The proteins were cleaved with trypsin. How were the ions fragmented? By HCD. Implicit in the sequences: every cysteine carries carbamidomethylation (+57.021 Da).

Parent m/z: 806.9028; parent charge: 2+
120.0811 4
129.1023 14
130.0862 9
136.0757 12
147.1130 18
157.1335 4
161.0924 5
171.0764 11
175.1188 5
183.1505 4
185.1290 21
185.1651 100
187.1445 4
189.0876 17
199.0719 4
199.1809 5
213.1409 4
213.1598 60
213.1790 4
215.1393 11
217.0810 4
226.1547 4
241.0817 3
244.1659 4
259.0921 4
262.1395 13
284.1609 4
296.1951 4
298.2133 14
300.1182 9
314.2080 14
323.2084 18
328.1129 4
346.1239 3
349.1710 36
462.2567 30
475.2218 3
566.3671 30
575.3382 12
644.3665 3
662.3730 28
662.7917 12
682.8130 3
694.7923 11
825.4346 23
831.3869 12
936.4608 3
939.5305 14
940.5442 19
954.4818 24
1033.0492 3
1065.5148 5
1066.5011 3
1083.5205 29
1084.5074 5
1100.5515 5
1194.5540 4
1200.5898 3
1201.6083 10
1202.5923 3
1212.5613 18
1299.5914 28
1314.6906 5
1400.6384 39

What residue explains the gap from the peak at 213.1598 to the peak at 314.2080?
Taking the difference yields 101.0482, in agreement with threonine (T), residue mass 101.0477.

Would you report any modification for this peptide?
No.

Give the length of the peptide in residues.
Residues: 14.

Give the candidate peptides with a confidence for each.
VLTSEEEYSLLSDK (firm, 99%)

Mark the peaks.
147.1130	y1
262.1395	y2
349.1710	y3
462.2567	y4
575.3382	y5
662.3730	y6
825.4346	y7
954.4818	y8
1083.5205	y9
1212.5613	y10
1299.5914	y11
1400.6384	y12
213.1598	b2
314.2080	b3
129.1023	y1-H2O
130.0862	y1-NH3
644.3665	y6-H2O
936.4608	y8-H2O
1065.5148	y9-H2O
1066.5011	y9-NH3
1194.5540	y10-H2O
296.1951	b3-H2O
185.1651	a2
161.0924	int. TS-CO
171.0764	int. TS-H2O
187.1445	int. LT-CO
189.0876	int. TS
199.0719	int. SE-H2O
215.1393	int. LT
217.0810	int. SE
241.0817	int. EE-H2O
259.0921	int. EE
328.1129	int. SEE-H2O
346.1239	int. SEE
136.0757	Y immonium

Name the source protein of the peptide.
Protein Niban 1 (Niban1, Q3UW53), residues 125 to 138.